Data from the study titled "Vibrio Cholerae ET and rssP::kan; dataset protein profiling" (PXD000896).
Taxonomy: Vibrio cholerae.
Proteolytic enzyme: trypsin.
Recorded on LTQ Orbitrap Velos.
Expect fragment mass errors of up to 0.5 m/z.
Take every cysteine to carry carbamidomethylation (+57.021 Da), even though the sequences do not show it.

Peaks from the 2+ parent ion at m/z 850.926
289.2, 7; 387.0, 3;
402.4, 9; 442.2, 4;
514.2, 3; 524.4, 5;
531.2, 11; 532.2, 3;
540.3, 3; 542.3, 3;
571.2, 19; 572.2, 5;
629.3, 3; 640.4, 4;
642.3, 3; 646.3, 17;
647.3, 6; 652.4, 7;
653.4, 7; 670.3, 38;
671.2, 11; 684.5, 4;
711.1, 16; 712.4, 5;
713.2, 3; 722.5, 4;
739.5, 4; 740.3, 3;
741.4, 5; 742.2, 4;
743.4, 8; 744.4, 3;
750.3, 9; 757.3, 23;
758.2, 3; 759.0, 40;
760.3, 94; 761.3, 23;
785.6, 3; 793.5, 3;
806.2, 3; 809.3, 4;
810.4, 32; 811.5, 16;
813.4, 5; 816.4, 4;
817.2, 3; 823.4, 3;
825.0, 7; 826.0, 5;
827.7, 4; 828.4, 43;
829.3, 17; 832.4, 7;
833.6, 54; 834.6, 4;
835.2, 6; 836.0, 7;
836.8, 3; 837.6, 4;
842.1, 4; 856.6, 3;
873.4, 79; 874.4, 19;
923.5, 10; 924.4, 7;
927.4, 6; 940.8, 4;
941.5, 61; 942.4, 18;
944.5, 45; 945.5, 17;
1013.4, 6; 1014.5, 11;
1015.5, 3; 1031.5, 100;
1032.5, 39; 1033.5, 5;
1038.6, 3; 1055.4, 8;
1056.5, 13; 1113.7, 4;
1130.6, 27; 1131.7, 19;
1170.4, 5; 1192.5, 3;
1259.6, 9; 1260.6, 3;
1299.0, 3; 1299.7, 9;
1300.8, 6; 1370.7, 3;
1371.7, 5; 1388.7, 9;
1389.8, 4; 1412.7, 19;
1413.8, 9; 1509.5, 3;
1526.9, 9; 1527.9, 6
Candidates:
  AIQEEVSALNDELNR, 0.99
Elemental formula: C70H117N21O28; Explained intensity: 77%; Bonds covered: 13 of 14; Source protein: Flagellin B (flaB, P0C6C4); Position in protein: 111-125; Measured neutral mass: 1699.837 Da; Order not shown by the fragments: A1-I2
Explained peaks:
| m/z | ion |
|---|---|
| 1031.5 | y9 |
| 760.3 | y6 |
| 873.4 | y7 |
| 941.5 | b9 |
| 944.5 | y8 |
| 828.4 | b8 |
| 759.0 | y13++ |
| 1032.5 | y9 iso1 |
| 670.3 | b6 |
| 810.4 | b8-H2O |
| 1130.6 | y10 |
| 761.3 | y6 iso1 |
| 757.3 | b7 |
| 874.4 | y7 iso1 |
| 571.2 | b5 |
| 1131.7 | y10 iso1 |
| 1412.7 | b13 |
| 942.4 | b9 iso1 |
| 646.3 | y5 |
| 945.5 | y8 iso1 |
| 829.3 | b8 iso1 |
| 811.5 | b8-H2O iso1 |
| 1014.5 | y9-NH3 |
| 671.2 | b6 iso1 |
| 531.2 | y4 |
| 923.5 | b9-H2O |
| 1388.7 | y12 |
| 1299.7 | b12 |
| 1259.6 | y11 |
| 1526.9 | b14 |
| 1413.8 | b13 iso1 |
| 1055.4 | b10 |
| 289.2 | y2 |
| 652.4 | b6-H2O |
| 1013.4 | y9-H2O |
| 1300.8 | b12 iso1 |
| 1527.9 | b14 iso1 |
| 647.3 | y5 iso1 |
| 927.4 | y8-NH3 |
| 572.2 | b5 iso1 |
| 1389.8 | y12 iso1 |
| 442.2 | b4 |
| 514.2 | y4-NH3 |
| 758.2 | b7 iso1 |
| 1370.7 | y12-H2O |
| 1015.5 | y9-NH3 iso1 |
| 1260.6 | y11 iso1 |
| 532.2 | y4 iso1 |
| 642.3 | a6 |
| 629.3 | y5-NH3 |